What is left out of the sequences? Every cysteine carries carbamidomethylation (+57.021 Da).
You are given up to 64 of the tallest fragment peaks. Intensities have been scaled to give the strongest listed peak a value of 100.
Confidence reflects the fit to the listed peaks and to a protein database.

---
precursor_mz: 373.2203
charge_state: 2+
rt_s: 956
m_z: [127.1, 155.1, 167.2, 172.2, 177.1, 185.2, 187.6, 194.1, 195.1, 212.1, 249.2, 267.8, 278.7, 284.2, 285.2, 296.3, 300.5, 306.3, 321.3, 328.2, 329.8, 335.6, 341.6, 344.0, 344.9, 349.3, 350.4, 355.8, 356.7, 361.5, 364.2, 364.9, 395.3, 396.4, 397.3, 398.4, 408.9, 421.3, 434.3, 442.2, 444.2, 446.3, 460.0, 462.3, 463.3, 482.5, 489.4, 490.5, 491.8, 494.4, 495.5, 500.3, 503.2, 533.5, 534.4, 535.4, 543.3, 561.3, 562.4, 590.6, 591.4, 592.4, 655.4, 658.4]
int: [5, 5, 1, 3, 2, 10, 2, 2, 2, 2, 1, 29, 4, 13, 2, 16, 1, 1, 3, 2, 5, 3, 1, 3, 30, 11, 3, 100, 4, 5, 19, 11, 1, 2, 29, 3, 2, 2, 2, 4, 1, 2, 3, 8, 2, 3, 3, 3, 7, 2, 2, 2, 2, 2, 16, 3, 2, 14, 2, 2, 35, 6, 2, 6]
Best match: GPGHLVR[Label:13C(6)15N(4)] (prob. 99%)
Modified residues: a heavy SILAC label on R7
Formula: C26[13C]6H54N8[15N]4O8
Theoretical neutral mass: 744.4270 Da
Error: -1.3 ppm
Explained intensity: 55%
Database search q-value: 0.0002
Taxon: Staphylococcus aureus
Order taken from the database: none
Ions assigned:
| m/z | ion |
|---|---|
| 127.1 | a(2)+ |
| 155.1 | b(2)+ |
| 185.2 | y(1)+ |
| 212.1 | b(3)+ |
| 267.8 | y(4)++ |
| 284.2 | y(2)+ |
| 296.3 | y(5)++ |
| 344.9 | y(6)++ |
| 349.3 | b(4)+ |
| 350.4 | b(4)+ M+1 |
| 364.2 | precursor-H2O++ |
| 397.3 | y(3)+ |
| 398.4 | y(3)+ M+1 |
| 434.3 | a(5)+ |
| 462.3 | b(5)+ |
| 463.3 | b(5)+ M+1 |
| 534.4 | y(4)+ |
| 535.4 | y(4)+ M+1 |
| 561.3 | b(6)+ |
| 562.4 | b(6)+ M+1 |
| 591.4 | y(5)+ |
| 592.4 | y(5)+ M+1 |

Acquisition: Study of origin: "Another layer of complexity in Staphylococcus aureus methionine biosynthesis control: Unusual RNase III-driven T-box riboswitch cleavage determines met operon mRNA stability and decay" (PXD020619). organism=Staphylococcus aureus subsp. aureus str. Newman. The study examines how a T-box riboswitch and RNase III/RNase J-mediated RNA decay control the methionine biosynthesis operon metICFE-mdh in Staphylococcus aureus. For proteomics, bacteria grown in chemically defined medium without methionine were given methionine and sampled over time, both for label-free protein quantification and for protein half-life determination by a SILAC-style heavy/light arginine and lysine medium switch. Proteins were cut into peptides with trypsin. Spectra were acquired by CID fragmentation. MS2 resolution: low (0.5 m/z tolerance).